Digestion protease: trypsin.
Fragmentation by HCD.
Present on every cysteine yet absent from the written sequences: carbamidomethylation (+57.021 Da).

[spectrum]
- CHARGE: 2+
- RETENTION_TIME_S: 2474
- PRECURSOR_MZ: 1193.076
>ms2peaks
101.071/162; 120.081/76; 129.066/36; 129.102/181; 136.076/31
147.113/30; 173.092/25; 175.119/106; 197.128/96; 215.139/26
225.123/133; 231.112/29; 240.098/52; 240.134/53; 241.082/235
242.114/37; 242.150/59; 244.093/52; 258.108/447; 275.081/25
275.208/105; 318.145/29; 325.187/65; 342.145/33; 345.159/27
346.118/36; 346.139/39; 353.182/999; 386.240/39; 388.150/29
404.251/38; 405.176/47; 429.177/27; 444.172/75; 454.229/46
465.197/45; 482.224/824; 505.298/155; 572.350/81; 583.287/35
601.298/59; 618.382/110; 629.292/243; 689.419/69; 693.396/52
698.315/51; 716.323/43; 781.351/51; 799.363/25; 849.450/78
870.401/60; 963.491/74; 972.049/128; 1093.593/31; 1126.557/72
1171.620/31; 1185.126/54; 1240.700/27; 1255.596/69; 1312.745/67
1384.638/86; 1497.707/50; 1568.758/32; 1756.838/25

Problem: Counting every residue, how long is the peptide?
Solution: A total of 20 residues.

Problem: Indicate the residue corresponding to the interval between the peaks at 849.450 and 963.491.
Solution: Observed difference: 114.041. Matching residue: asparagine (N). Residue mass: 114.043.

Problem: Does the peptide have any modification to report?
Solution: Yes, modified as follows: cyclisation to pyroglutamate on the N-terminus.

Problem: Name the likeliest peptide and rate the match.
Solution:
- [Gln->pyro-Glu]-QLQEFSTAIEEYNCALTEKK, 99%

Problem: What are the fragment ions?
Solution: {"imm. Q": 101.071, "imm. F": 120.081, "y1-H2O": 129.102, "imm. Y": 136.076, "y1": 147.113, "int. TA": 173.092, "a2": 197.128, "int. LT": 215.139, "b2": 225.123, "int. QE-H2O": 240.098, "int. LQ": 242.150, "int. QE": 258.108, "int. NC": 275.081, "y2": 275.208, "a3": 325.187, "int. CAL": 345.159, "int. NCA": 346.118, "b3": 353.182, "y3-H2O": 386.240, "y3": 404.251, "int. QEF": 405.176, "a4": 454.229, "b4-NH3": 465.197, "b4": 482.224, "y4": 505.298, "a5": 601.298, "y5": 618.382, "b5": 629.292, "y6": 689.419, "b6-H2O": 698.315, "b6": 716.323, "b7-H2O": 799.363, "y7": 849.450, "b8-H2O": 870.401, "y8": 963.491, "y9": 1126.557, "y10": 1255.596, "y11": 1384.638, "y13": 1568.758, "y15": 1756.838}